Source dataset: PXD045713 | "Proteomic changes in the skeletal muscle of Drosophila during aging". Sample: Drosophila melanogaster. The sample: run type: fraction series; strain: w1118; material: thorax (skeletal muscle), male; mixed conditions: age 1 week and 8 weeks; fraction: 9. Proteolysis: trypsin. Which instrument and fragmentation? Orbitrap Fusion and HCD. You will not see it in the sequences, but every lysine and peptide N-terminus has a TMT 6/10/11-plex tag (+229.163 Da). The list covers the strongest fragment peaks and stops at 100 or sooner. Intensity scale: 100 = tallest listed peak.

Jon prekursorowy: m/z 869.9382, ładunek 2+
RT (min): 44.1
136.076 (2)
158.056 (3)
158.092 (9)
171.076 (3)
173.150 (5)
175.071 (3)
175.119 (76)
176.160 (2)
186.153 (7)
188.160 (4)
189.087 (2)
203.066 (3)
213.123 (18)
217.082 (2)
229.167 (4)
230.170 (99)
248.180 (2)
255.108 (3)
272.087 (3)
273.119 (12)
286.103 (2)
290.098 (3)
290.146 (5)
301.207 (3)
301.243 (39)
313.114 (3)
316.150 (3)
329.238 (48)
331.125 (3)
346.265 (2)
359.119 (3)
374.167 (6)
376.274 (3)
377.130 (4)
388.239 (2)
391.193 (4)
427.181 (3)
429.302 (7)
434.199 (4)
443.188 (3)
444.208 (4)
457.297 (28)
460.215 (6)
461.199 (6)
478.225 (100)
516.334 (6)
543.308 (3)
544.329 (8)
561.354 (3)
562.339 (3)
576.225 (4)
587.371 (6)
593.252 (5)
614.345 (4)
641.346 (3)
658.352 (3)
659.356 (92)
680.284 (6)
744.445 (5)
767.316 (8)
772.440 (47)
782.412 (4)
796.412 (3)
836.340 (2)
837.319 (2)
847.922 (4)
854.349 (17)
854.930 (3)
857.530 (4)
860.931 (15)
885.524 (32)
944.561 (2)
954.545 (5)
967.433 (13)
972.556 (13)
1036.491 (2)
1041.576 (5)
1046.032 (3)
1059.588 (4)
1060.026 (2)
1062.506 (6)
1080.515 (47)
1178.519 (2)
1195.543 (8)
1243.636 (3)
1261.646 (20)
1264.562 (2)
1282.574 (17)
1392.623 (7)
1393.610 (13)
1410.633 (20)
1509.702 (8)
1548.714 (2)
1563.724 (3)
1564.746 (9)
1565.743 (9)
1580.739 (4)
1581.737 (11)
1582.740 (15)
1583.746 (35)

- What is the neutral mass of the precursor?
  1737.862 Da, obtained as 2 × (m/z − 1.00728).

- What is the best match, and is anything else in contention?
  VQSDLLSSSDSTDR - firm

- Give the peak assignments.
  {"175.119": "y1", "290.146": "y2", "391.193": "y3", "478.225": "y4", "593.252": "y5", "680.284": "y6", "767.316": "y7", "854.349": "y8", "967.433": "y9", "1080.515": "y10", "1195.543": "y11", "1282.574": "y12", "1410.633": "y13", "329.238": "b1", "457.297": "b2", "544.329": "b3", "659.356": "b4", "772.440": "b5", "885.524": "b6", "972.556": "b7", "1059.588": "b8", "1261.646": "b10", "1564.746": "b13", "158.092": "y1-NH3", "273.119": "y2-NH3", "374.167": "y3-NH3", "460.215": "y4-H2O", "461.199": "y4-NH3", "576.225": "y5-NH3", "836.340": "y8-H2O", "837.319": "y8-NH3", "1062.506": "y10-H2O", "1178.519": "y11-NH3", "1264.562": "y12-H2O", "1392.623": "y13-H2O", "1393.610": "y13-NH3", "641.346": "b4-H2O", "954.545": "b7-H2O", "1041.576": "b8-H2O", "1243.636": "b10-H2O", "301.243": "a1", "429.302": "a2", "516.334": "a3", "744.445": "a5", "857.530": "a6", "944.561": "a7", "860.931": "parent-H2O 2+", "171.076": "internal ST-H2O", "175.071": "internal SS", "189.087": "internal ST", "203.066": "internal SD", "217.082": "internal TD", "272.087": "internal SSD-H2O", "290.098": "internal SSD", "313.114": "internal QSD-H2O", "316.150": "internal SDL", "331.125": "internal QSD", "377.130": "internal SSSD", "444.208": "internal QSDL", "230.170": "cleaved tag", "1565.743": "b13 isotope"}

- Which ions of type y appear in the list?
  y1, y2, y3, y4, y5, y6, y7, y8, y9, y10, y11, y12 and y13.